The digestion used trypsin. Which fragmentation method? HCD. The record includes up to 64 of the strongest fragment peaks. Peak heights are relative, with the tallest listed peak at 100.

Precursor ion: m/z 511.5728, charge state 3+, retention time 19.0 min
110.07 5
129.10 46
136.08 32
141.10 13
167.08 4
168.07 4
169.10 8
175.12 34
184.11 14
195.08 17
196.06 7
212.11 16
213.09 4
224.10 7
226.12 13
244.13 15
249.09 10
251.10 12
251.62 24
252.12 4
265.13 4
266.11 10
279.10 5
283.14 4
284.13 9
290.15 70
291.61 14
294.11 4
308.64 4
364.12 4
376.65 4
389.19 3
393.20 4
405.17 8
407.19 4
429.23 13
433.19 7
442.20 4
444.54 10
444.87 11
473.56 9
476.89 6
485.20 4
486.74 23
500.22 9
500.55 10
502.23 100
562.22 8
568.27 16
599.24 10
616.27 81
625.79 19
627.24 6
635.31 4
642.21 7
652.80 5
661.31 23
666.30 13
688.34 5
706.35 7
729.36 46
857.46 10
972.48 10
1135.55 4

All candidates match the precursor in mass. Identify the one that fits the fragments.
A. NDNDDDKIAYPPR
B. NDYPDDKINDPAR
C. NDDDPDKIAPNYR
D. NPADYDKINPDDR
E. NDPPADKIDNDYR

D

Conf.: 99%
Peak identities: 175.12 (y1); 290.15 (y2); 405.17 (y3); 502.23 (y4); 251.62 (y4²⁺); 616.27 (y5); 308.64 (y5²⁺); 729.36 (y6); 857.46 (y7); 429.23 (y7²⁺); 972.48 (y8); 486.74 (y8²⁺); 1135.55 (y9); 568.27 (y9²⁺); 625.79 (y10²⁺); 661.31 (y11²⁺); 473.56 (y12³⁺); 212.11 (b2); 283.14 (b3); 485.20 (y4-NH3); 599.24 (y5-NH3); 195.08 (b2-NH3); 265.13 (b3-H2O); 266.11 (b3-NH3); 184.11 (a2); 141.10 (internal-PA-CO); 169.10 (internal-PA); 213.09 (internal-PD); 244.13 (internal-DK); 251.10 (internal-DY-CO); 279.10 (internal-DY); 284.13 (internal-PAD); 407.19 (internal-YDK); 562.22 (internal-PADYD); 136.08 (Imm-Y)